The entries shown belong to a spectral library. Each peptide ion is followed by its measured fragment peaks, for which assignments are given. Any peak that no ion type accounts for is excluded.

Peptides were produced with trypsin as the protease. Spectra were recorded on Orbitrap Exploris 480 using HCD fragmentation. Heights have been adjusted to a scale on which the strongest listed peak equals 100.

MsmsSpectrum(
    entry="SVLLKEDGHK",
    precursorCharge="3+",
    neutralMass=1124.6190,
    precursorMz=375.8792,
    ions=[(110.071, 5, "immonium H"), (129.102, 32, "y1-18"), (130.086, 4, "y1-17"), (147.113, 6, "y1"), (159.113, 100, "a2"), (185.165, 2, "internal VL-28"), (187.108, 13, "b2"), (195.087, 2, "internal GH"), (199.180, 21, "internal LL-28"), (213.160, 2, "internal VL"), (227.175, 4, "internal LL"), (242.186, 3, "internal LK"), (266.163, 2, "y2-18"), (284.171, 2, "y2"), (310.114, 1, "internal DGH"), (323.182, 1, "y3-18"), (341.193, 6, "y3"), (348.177, 4, "y6-18(2+)"), (348.668, 3, "y6-17(2+)"), (357.182, 10, "y6(2+)"), (373.170, 1, "internal KED"), (404.720, 2, "y7-18(2+)"), (413.724, 11, "y7(2+)"), (438.209, 2, "y4-18"), (439.157, 4, "internal EDGH"), (456.220, 5, "y4"), (461.261, 3, "y8-18(2+)"), (470.266, 11, "y8(2+)"), (484.312, 1, "internal LLKE"), (567.252, 14, "y5-18"), (585.262, 19, "y5"), (695.347, 6, "y6-18"), (713.357, 27, "y6"), (808.429, 2, "y7-18"), (826.440, 9, "y7")]
)
Confidence: very strong

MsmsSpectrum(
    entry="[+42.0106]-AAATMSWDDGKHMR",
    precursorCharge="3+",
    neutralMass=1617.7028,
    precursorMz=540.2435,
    ions=[(110.071, 3, "immonium H"), (114.055, 25, "b1"), (115.087, 19, "internal AA-28"), (143.081, 14, "internal AA"), (145.097, 7, "internal AT-28"), (155.081, 2, "internal AT-18"), (157.097, 33, "a2"), (159.092, 22, "immonium W"), (167.081, 2, "b2-18"), (173.092, 10, "internal AT"), (175.119, 18, "y1"), (185.092, 100, "b2"), (186.124, 2, "internal GK"), (191.085, 5, "internal MS-28"), (205.101, 30, "internal TM-28"), (215.085, 3, "internal TM-18"), (219.080, 5, "internal MS"), (222.113, 3, "y3(2+)"), (226.119, 8, "internal AAT-18"), (228.134, 7, "a3"), (233.095, 15, "internal TM"), (244.130, 10, "internal AAT"), (246.124, 18, "internal SW-28"), (256.129, 26, "b3"), (274.119, 11, "internal SW"), (302.116, 6, "internal WD"), (306.160, 14, "y2"), (314.671, 9, "y5(2+)"), (320.127, 7, "internal TMS"), (339.166, 11, "b4-18"), (357.179, 6, "b4"), (372.185, 11, "y6(2+)"), (389.145, 5, "internal SWD"), (391.164, 2, "internal ATMS"), (426.189, 2, "y3-17"), (429.697, 9, "y7(2+)"), (443.219, 33, "y3"), (504.172, 2, "internal SWDD"), (514.224, 9, "y8-17(2+)"), (522.738, 27, "y8(2+)"), (566.254, 71, "y9(2+)"), (571.313, 5, "y4"), (622.768, 5, "y10-18(2+)"), (628.335, 38, "y5"), (631.774, 33, "y10(2+)"), (673.293, 8, "y11-18(2+)"), (682.298, 31, "y11(2+)"), (708.811, 9, "y12-18(2+)"), (717.817, 14, "y12(2+)"), (726.338, 2, "y6-17"), (743.362, 30, "y6"), (753.334, 7, "y13(2+)"), (840.375, 4, "y7-18"), (841.365, 4, "y7-17"), (858.388, 59, "y7"), (1026.458, 2, "y8-18"), (1044.468, 32, "y8"), (1113.492, 4, "y9-18"), (1114.479, 4, "y9-17"), (1131.500, 53, "y9"), (1262.536, 6, "y10")]
)
Confidence: very strong

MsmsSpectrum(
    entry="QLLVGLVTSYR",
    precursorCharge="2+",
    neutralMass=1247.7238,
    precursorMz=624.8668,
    ions=[(136.076, 1, "immonium Y"), (158.092, 2, "y1-17"), (175.119, 6, "y1"), (185.164, 6, "internal LV-28"), (213.159, 2, "internal LV"), (214.155, 34, "a2"), (224.139, 22, "b2-18"), (225.123, 5, "b2-17"), (227.175, 3, "internal LL"), (242.149, 28, "b2"), (270.181, 6, "internal LVG"), (321.155, 2, "y2-17"), (337.223, 14, "b3-18"), (338.182, 3, "y2"), (338.205, 13, "b3-17"), (355.233, 26, "b3"), (371.228, 1, "internal GLVT"), (383.265, 1, "internal LLVG"), (408.187, 2, "y3-17"), (425.213, 4, "y3"), (436.291, 3, "b4-18"), (437.273, 3, "b4-17"), (494.298, 7, "b5-17"), (509.233, 2, "y4-17"), (526.259, 15, "y4"), (606.390, 2, "b6-18"), (615.863, 20, "p-18(2+)"), (705.462, 1, "b7-18"), (738.412, 15, "y6"), (777.423, 2, "y7-18"), (778.405, 2, "y7-17"), (795.434, 100, "y7"), (894.502, 65, "y8"), (1007.585, 65, "y9"), (1120.673, 5, "y10")]
)
Confidence: very strong

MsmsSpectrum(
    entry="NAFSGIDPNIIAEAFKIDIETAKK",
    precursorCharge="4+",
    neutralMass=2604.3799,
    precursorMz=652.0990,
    ions=[(120.081, 100, "immonium F"), (129.102, 76, "y1-18"), (130.086, 5, "y1-17"), (143.118, 19, "internal GI-28"), (145.061, 8, "internal SG"), (147.113, 12, "y1"), (157.133, 5, "internal IA-28"), (158.092, 79, "a2"), (171.112, 7, "internal GI"), (173.092, 8, "internal TA"), (185.092, 6, "internal DP-28"), (185.129, 9, "internal IA"), (186.087, 44, "b2"), (200.139, 15, "internal AK"), (201.086, 15, "internal AE"), (201.123, 5, "internal ID-28"), (207.113, 13, "internal FS-28"), (212.103, 40, "internal PN"), (213.087, 6, "internal DP"), (217.097, 5, "internal FS-18"), (227.175, 5, "internal II"), (229.118, 6, "internal ID"), (235.108, 12, "internal FS"), (257.197, 6, "y2-18"), (258.146, 7, "internal SGI"), (272.124, 14, "internal AEA"), (274.118, 21, "internal FSG-18"), (275.208, 13, "y2"), (276.171, 9, "internal FK"), (286.139, 8, "internal GID"), (292.129, 17, "internal FSG"), (316.129, 10, "b3-17"), (325.187, 19, "internal PNI"), (327.129, 9, "internal DPN"), (333.155, 37, "b3"), (346.244, 7, "y3"), (373.172, 12, "internal SGID"), (438.269, 7, "internal PNII"), (440.212, 15, "internal IDPN"), (447.292, 14, "y4"), (459.199, 6, "b5-18"), (477.206, 5, "b5"), (523.315, 7, "y9(2+)"), (576.333, 10, "y5"), (590.291, 6, "b6"), (596.849, 13, "y10(2+)"), (632.370, 16, "y11(2+)"), (634.362, 14, "y17(3+)"), (634.694, 28, "y17(3+)+i"), (687.313, 6, "b7-18"), (687.880, 6, "y12-18(2+)"), (689.420, 12, "y6"), (696.893, 23, "y12(2+)"), (705.322, 16, "b7"), (723.400, 5, "y13-18(2+)"), (732.408, 76, "y13(2+)"), (788.949, 65, "y14(2+)"), (804.445, 23, "y7"), (845.496, 18, "y15(2+)"), (902.514, 15, "y16(2+)"), (916.413, 23, "b9"), (917.526, 39, "y8"), (951.040, 43, "y17(2+)"), (1008.552, 20, "y18(2+)"), (1045.623, 22, "y9"), (1093.605, 7, "y20(2+)"), (1192.695, 15, "y10"), (1263.728, 10, "y11"), (1392.768, 7, "y12"), (1463.803, 14, "y13"), (1576.902, 9, "y14")]
)
Confidence: very strong

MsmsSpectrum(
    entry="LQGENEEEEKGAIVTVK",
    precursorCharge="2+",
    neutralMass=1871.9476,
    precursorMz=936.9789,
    ions=[(129.102, 18, "y1-18"), (130.086, 14, "y1-17"), (147.112, 45, "y1"), (173.128, 5, "internal VT-28"), (201.123, 5, "internal VT"), (214.155, 7, "a2"), (225.123, 19, "b2-17"), (242.150, 67, "b2"), (244.092, 7, "internal EN"), (246.181, 29, "y2"), (299.171, 15, "b3"), (301.114, 4, "internal GEN"), (347.228, 65, "y3"), (373.134, 6, "internal ENE"), (400.218, 5, "a4"), (428.213, 12, "b4"), (430.155, 4, "internal GENE"), (446.296, 34, "y4"), (525.228, 6, "b5-17"), (542.257, 5, "b5"), (559.380, 16, "y5"), (601.835, 4, "y11(2+)"), (630.418, 6, "y6"), (654.274, 7, "b6-17"), (657.794, 11, "b12(2+)"), (669.430, 5, "y7-18"), (671.297, 10, "b6"), (687.439, 39, "y7"), (714.334, 4, "b13(2+)"), (723.377, 18, "y13(2+)"), (763.871, 4, "b14(2+)"), (787.899, 8, "y14(2+)"), (800.334, 10, "b7"), (805.388, 12, "b15-18(2+)"), (807.404, 9, "y15-18(2+)"), (807.896, 6, "y15-17(2+)"), (814.390, 5, "b15(2+)"), (815.534, 22, "y8"), (816.408, 100, "y15(2+)"), (854.922, 7, "b16-18(2+)"), (871.431, 10, "y16-18(2+)"), (871.926, 28, "y16-17(2+)"), (880.436, 24, "y16(2+)"), (927.974, 26, "p-18(2+)"), (928.469, 38, "p-17(2+)"), (929.385, 10, "b8"), (944.575, 21, "y9"), (1058.420, 9, "b9"), (1073.617, 28, "y10"), (1186.519, 15, "b10"), (1202.660, 32, "y11"), (1243.542, 6, "b11"), (1297.552, 5, "b12-17"), (1313.682, 4, "y12-18"), (1314.574, 19, "b12"), (1331.700, 20, "y12"), (1427.659, 19, "b13"), (1445.746, 29, "y13"), (1509.698, 4, "b14-17"), (1526.728, 21, "b14"), (1574.784, 4, "y14"), (1609.762, 5, "b15-18"), (1627.772, 7, "b15"), (1631.810, 60, "y15"), (1726.842, 5, "b16")]
)
Confidence: very strong

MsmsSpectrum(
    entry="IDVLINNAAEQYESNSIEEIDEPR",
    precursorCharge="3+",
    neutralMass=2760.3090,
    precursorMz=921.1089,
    ions=[(136.075, 46, "immonium Y"), (175.119, 9, "y1"), (185.164, 3, "internal VL-28"), (199.180, 4, "internal LI-28"), (201.087, 4, "internal AE"), (201.123, 6, "a2"), (202.082, 7, "internal SN"), (213.159, 5, "internal VL"), (215.102, 4, "internal DV"), (215.139, 3, "internal IE-28"), (227.175, 4, "internal LI"), (228.134, 3, "internal IN"), (229.094, 7, "internal NN"), (229.118, 23, "b2"), (240.098, 6, "internal EQ-18"), (243.134, 3, "internal IE"), (255.145, 6, "y2-17"), (258.108, 6, "internal EQ"), (259.092, 4, "internal EE"), (264.134, 3, "internal QY-28"), (265.118, 3, "internal YE-28"), (271.103, 6, "internal SNS-18"), (272.171, 82, "y2"), (289.113, 3, "internal SNS"), (292.128, 3, "internal QY"), (293.113, 10, "internal YE"), (300.130, 10, "internal NNA"), (300.191, 5, "a3"), (328.186, 72, "b3"), (329.146, 5, "internal AEQ"), (342.176, 2, "internal INN"), (371.167, 7, "internal NNAA"), (383.203, 4, "y3-18"), (401.213, 31, "y3"), (403.161, 4, "internal EQY-18"), (413.216, 3, "internal INNA"), (413.275, 11, "a4"), (421.171, 4, "internal EQY"), (441.270, 42, "b4"), (516.240, 35, "y4"), (526.359, 4, "a5"), (554.354, 16, "b5"), (629.324, 30, "y5"), (668.398, 6, "b6"), (741.345, 3, "y6-17"), (758.366, 41, "y6"), (765.413, 4, "b7-17"), (782.438, 7, "b7"), (836.450, 8, "b8-17"), (845.879, 2, "y14-18(2+)"), (853.476, 11, "b8"), (869.397, 10, "y7-18"), (887.408, 100, "y7"), (907.489, 6, "b9-17"), (924.516, 6, "b9"), (1000.492, 37, "y8"), (1036.529, 4, "b10-17"), (1053.556, 7, "b10"), (1069.515, 3, "y9-18"), (1087.524, 35, "y9"), (1164.588, 4, "b11-17"), (1181.615, 9, "b11"), (1183.563, 3, "y10-18"), (1184.543, 6, "y10-17"), (1201.567, 18, "y10"), (1270.589, 4, "y11-18"), (1271.577, 12, "y11-17"), (1288.599, 39, "y11"), (1344.679, 4, "b12"), (1399.629, 6, "y12-18"), (1400.620, 9, "y12-17"), (1417.641, 22, "y12"), (1562.698, 3, "y13-18"), (1563.680, 6, "y13-17"), (1580.704, 13, "y13"), (1691.739, 3, "y14-17"), (1708.767, 3, "y14")]
)
Confidence: very strong